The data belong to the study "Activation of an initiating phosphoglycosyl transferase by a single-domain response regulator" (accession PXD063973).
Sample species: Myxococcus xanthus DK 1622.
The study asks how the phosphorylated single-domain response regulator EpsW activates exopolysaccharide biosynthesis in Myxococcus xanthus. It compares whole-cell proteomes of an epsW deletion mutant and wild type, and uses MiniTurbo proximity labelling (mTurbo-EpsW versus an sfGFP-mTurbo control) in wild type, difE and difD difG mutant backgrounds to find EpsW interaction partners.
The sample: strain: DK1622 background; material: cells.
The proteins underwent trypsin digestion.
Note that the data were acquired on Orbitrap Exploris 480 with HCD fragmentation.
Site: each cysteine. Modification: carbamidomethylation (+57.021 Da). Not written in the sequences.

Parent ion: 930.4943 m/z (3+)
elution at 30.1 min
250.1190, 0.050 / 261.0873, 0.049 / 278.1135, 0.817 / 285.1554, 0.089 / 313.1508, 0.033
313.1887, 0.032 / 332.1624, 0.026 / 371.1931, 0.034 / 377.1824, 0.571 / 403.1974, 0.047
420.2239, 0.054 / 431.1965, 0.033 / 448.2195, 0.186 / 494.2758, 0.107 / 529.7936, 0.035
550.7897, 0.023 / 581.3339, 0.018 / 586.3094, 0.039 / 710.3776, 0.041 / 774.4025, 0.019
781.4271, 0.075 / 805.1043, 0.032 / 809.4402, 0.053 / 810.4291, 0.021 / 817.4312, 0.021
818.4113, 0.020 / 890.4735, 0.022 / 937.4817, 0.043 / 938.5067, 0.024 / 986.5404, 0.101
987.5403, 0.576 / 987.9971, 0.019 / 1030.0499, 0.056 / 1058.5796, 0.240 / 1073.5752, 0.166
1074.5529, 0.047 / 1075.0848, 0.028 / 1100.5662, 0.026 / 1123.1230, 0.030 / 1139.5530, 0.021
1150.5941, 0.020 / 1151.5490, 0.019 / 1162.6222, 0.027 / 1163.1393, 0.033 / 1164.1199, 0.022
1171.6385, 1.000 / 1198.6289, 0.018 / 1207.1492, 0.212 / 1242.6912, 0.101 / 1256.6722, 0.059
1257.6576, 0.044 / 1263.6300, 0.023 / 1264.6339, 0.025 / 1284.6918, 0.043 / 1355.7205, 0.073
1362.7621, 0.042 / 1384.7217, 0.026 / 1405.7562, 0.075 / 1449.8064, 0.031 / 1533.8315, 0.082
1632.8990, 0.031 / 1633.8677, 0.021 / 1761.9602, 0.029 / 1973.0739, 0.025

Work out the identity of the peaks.
890.4735 y8
987.5403 y9 +P
494.2758 y9^2
1058.5796 y10 +A
529.7936 y10^2
1171.6385 y11 +I
1242.6912 y12 +A
1405.7562 y13 +Y
1533.8315 y14 +Q
1632.8990 y15 +V
1761.9602 y16 +E
986.5404 y18^2 +PI
1030.0499 y19^2 +S
1073.5752 y20^2 +S
1123.1230 y21^2 +V
1207.1492 y23^2 +AP
805.1043 y23^3
278.1135 b2 +YN
377.1824 b3 +V
448.2195 b4 +A
818.4113 b8
1256.6722 b12
1384.7217 b13 +Q
1162.6222 y22-H2O^2
1163.1393 y22-NH3^2
1198.6289 y23-NH3^2
261.0873 b2-NH3
431.1965 b4-NH3
1139.5530 b11-H2O
250.1190 a2
420.2239 a4
285.1554 int. NVA
371.1931 int. PVSS
581.3339 int. PVSSPI

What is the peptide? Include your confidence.
YNVAPVSSPIEVQYAIAPGTAMVQKR
Confidence: near certain